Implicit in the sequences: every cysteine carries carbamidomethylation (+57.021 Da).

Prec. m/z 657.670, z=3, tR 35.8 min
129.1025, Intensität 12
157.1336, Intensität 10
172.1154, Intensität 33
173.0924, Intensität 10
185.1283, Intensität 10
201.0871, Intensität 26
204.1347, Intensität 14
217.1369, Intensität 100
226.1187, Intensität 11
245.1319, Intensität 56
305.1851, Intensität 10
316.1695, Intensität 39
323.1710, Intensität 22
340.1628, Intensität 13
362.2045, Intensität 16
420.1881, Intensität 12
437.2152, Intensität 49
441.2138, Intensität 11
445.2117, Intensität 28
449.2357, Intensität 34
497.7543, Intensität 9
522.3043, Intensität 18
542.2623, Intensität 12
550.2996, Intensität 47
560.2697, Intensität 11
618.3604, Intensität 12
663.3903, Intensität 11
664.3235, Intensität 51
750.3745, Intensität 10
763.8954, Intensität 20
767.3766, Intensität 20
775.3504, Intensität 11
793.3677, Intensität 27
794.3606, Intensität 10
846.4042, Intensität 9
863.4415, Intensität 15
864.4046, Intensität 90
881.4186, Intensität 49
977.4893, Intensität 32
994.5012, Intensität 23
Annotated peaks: 204.1347 y2 +GK; 305.1851 y3 +T; 362.2045 y4 +G; 449.2357 y5 +S; 664.3235 y7 +SQ; 793.3677 y8 +Q(deam); 864.4046 y9 +A; 977.4893 y10 +I; 763.8954 y15 2+; 245.1319 b2 +ML; 316.1695 b3 +A; 445.2117 b4 +E; 542.2623 b5 +P; 767.3766 b7 +PQ; 881.4186 b8 +N; 994.5012 b9 +L; 129.1025 y1-H2O; 173.0924 y4-NH3 2+; 560.2697 y6-NH3; 775.3504 y8-H2O; 846.4042 y9-H2O; 217.1369 a2; 157.1336 int LA-CO; 185.1283 int LA; 201.0871 int AE; 226.1187 int PQ; 323.1710 int PPQ; 340.1628 int PQN; 437.2152 int PPQN; 550.2996 int PPQNL
Shortlist: {"MLAEPPQNLIAQ(deam)SQSGTGK": "very high"}
Mods: deamidation on Q12; Molecular formula: C83H139N23O30S; Monoisotopic mass: 1969.9779 Da; Intensity explained: 86%; Bonds covered: 14 of 18; Order not fixed by the main ion series: M1-L2, P6-Q7, S13-Q14, G18-K19

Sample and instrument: The sample under study is from Homo sapiens. Precursors were fragmented using HCD.